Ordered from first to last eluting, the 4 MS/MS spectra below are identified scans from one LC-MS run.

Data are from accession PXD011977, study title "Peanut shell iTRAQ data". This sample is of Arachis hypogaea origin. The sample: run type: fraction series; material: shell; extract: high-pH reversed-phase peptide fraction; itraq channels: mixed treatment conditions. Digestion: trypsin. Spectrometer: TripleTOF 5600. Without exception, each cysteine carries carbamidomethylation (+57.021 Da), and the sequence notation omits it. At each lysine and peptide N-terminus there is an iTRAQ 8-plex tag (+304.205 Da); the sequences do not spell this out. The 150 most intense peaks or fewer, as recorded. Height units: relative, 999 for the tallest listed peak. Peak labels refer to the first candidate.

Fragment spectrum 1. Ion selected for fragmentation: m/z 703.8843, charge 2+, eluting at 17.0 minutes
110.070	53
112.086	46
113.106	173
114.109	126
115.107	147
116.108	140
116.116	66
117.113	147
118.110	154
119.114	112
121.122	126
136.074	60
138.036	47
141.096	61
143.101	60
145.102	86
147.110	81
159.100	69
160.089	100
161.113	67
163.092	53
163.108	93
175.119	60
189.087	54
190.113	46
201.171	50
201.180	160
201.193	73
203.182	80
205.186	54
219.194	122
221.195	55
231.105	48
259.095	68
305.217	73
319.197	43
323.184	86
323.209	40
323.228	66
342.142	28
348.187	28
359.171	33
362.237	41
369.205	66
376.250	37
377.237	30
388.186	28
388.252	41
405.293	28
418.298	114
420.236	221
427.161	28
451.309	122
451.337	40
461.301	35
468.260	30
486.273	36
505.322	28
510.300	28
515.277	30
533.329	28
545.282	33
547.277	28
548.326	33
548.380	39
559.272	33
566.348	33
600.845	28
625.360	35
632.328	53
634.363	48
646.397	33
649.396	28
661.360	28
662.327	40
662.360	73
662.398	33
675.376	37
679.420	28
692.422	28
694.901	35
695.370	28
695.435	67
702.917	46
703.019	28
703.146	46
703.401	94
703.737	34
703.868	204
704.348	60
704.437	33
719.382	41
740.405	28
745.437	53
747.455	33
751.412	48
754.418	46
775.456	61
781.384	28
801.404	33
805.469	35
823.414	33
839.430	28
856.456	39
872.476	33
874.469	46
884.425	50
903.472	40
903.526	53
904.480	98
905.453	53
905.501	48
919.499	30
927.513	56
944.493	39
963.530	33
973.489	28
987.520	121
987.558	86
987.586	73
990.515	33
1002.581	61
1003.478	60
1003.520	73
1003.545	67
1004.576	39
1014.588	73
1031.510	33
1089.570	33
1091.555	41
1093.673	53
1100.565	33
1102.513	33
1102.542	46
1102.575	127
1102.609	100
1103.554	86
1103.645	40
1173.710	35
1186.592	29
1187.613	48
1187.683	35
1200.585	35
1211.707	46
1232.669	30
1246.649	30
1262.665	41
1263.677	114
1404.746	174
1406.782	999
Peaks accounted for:
mz,ion
1406.782,precursor
420.236,b1
113.106,reporter ion
118.110,reporter ion
115.107,reporter ion
117.113,reporter ion
116.108,reporter ion
114.109,reporter ion
121.122,reporter ion
119.114,reporter ion
987.558,y8
662.360,b3
116.116,reporter ion
1002.581,b6
775.456,b4
175.119,y1
745.437,y6
903.526,b5
632.328,y5
634.363,a3
874.469,y7
1103.645,b7
856.456,y7-H2O
486.273,y4-H2O
694.901,precursor-H2O^2
747.455,a4
1232.669,b8
505.322,a2
695.370,precursor-NH3^2
388.186,y3-NH3
533.329,b2
Call: DIELQVTER, high
Calculated mass: 1405.7720 Da
Backbone bonds with an ion: 8 of 8
From protein: Clp R domain-containing protein (Ahy_A08g041178, A0A445C1V2)
Residues: 874-882

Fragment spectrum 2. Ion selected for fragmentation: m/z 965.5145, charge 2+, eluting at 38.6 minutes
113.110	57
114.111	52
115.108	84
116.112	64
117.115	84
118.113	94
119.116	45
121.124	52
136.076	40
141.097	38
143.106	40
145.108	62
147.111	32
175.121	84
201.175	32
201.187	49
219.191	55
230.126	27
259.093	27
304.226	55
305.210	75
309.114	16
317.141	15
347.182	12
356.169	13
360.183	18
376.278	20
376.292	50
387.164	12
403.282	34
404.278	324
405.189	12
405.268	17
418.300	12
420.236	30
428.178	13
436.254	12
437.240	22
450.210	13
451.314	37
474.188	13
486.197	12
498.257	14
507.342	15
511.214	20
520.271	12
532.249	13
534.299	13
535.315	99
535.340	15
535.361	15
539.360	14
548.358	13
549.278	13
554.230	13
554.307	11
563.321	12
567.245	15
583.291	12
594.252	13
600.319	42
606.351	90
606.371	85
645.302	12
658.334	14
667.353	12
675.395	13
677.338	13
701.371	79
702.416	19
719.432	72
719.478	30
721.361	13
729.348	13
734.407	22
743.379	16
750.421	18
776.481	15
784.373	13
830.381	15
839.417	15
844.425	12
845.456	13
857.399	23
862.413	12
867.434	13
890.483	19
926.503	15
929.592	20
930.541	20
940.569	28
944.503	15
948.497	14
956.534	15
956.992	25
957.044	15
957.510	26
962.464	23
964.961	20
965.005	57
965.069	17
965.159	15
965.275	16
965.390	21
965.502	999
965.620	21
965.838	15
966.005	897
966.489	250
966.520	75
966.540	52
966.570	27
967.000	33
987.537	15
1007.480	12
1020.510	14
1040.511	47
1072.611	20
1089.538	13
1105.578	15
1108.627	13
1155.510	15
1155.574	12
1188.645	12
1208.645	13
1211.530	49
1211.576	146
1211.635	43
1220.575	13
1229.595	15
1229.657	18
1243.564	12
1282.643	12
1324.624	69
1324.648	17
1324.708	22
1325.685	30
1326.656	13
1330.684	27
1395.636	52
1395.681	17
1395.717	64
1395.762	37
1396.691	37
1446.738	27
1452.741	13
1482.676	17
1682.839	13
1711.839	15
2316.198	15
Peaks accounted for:
mz,ion
535.315,b2
118.113,reporter ion
606.351,b3
115.108,reporter ion
117.115,reporter ion
305.210,whole tag
719.432,b4
116.112,reporter ion
113.110,reporter ion
114.111,reporter ion
119.116,reporter ion
136.076,immonium Y
1324.708,b9
549.278,y8-NH3^2
436.254,b1
Call: MVALPPTFYRQFR, high
Calculated mass: 1929.0602 Da
Backbone bonds with an ion: 5 of 12
From protein: Replication protein A 70 kDa DNA-binding subunit B/D first OB fold domain-containing protein (Ahy_A02g008750, A0A445EFS6)
Residues: 1-13

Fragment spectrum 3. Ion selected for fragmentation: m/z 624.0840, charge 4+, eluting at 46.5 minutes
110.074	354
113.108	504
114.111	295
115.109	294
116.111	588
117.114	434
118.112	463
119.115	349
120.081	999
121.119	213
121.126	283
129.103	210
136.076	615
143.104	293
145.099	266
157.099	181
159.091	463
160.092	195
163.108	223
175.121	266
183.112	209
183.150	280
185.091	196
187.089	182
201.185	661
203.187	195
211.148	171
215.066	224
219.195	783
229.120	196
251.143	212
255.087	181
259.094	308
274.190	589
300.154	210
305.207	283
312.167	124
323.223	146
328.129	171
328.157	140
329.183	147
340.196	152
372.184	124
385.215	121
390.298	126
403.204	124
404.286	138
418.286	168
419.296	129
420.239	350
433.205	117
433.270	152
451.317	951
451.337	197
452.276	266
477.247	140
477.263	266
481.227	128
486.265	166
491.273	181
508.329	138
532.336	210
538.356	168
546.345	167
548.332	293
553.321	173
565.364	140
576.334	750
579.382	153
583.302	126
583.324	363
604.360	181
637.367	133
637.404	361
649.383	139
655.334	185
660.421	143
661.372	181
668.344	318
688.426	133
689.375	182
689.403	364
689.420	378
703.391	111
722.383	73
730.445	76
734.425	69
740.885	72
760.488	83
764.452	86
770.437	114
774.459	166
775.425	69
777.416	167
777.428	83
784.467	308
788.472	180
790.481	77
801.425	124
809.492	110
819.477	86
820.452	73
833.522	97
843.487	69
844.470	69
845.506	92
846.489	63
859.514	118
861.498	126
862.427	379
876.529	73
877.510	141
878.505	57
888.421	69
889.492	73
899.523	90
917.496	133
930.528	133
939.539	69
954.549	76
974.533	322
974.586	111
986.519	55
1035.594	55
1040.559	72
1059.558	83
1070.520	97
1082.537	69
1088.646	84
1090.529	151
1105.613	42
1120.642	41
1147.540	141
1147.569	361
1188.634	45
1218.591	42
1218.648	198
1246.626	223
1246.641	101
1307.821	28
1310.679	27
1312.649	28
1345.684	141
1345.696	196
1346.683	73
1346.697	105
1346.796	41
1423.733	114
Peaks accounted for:
mz,ion
274.190,y2
116.111,reporter ion
113.108,reporter ion
118.112,reporter ion
117.114,reporter ion
862.427,b5
583.324,y5
1147.569,b8
110.074,immonium H
119.115,reporter ion
668.344,b3
114.111,reporter ion
115.109,reporter ion
175.121,y1
452.276,b1
121.119,reporter ion
1345.696,b10
553.321,b2
486.265,y4
340.196,y6-NH3^2
1090.529,b7
403.204,b4^2
372.184,y3-NH3
809.492,y7
1346.697,b10+i
1246.641,b9
1346.796,y12
Call: FTDHGVEGVVPLELLPPDVR, very high
Calculated mass: 2492.3582 Da
Backbone bonds with an ion: 14 of 19

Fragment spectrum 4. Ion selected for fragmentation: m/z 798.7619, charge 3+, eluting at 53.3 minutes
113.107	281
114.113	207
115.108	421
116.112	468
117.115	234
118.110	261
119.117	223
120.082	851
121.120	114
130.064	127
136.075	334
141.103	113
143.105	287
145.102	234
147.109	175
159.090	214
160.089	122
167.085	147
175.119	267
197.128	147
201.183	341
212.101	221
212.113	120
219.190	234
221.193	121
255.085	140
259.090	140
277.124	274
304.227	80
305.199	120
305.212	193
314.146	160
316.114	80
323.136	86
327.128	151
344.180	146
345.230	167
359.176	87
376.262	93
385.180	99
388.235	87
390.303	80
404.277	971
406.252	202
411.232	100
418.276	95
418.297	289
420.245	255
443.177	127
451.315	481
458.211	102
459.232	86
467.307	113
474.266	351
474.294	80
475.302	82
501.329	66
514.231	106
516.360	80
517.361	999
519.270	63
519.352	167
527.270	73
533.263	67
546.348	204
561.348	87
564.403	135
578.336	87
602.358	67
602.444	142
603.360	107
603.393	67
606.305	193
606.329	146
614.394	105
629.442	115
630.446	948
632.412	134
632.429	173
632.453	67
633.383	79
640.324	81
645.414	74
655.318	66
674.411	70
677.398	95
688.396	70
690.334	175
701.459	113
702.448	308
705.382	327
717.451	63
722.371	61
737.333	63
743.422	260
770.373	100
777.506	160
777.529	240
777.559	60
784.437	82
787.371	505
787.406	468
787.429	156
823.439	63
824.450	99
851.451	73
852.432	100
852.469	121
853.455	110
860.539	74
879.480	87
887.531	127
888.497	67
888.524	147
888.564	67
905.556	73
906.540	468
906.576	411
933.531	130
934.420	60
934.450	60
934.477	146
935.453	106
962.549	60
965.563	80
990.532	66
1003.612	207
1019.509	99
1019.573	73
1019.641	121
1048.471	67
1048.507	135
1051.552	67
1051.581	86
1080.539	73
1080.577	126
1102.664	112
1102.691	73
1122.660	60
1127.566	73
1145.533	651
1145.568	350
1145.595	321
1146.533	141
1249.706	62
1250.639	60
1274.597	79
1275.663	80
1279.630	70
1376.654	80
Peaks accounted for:
mz,ion
517.361,b2
404.277,b1
630.446,b3
116.112,reporter ion
787.406,y7
115.108,reporter ion
906.576,b5
474.266,y4
1145.568,y10
113.107,reporter ion
175.119,y1
118.110,reporter ion
117.115,reporter ion
119.117,reporter ion
114.113,reporter ion
305.212,whole tag
690.334,y6
345.230,y3
777.506,b4
934.477,y8
344.180,int EIT
602.444,a3
1048.507,y9
443.177,int PTDE
1019.641,b6
121.120,reporter ion
1102.664,b7-H2O
770.373,y7-NH3
316.114,int DEA
1274.597,y11
1127.566,y10-H2O
888.564,b5-H2O
Call: VLIFEITEPNFPTDEAVR, very high
Calculated mass: 2393.2785 Da
Backbone bonds with an ion: 15 of 17